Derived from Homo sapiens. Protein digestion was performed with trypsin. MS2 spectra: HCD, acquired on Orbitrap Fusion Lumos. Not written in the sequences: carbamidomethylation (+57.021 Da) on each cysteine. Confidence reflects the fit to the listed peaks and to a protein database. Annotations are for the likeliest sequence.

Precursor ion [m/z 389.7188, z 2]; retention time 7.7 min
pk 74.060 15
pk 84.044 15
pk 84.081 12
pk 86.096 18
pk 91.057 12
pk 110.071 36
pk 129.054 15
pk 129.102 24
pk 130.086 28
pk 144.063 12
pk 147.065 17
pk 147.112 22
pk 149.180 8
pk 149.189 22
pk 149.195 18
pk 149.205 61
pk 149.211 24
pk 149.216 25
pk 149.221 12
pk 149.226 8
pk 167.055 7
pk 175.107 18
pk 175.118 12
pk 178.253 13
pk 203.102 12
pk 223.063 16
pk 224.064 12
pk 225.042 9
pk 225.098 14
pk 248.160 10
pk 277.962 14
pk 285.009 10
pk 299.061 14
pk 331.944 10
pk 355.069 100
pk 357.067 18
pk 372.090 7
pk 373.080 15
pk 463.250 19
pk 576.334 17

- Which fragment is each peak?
  a1+ 74.060, Q-NH3 immonium 84.044, K-NH3 immonium 84.081, L/I immonium 86.096, y1-H2O+ 129.102, y1-NH3+ 130.086, y1+ 147.112, a2+ 175.107, b2+ 203.102, y2+ 248.160, y4+ 463.250, y5+ 576.334

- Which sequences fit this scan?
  {"TTLSQTK": "98%"}

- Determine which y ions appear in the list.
  y1, y2, y4 and y5.

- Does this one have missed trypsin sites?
  There are none.

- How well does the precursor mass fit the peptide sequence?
  The theoretical m/z is 389.7189, which gives an error of -0.2 ppm.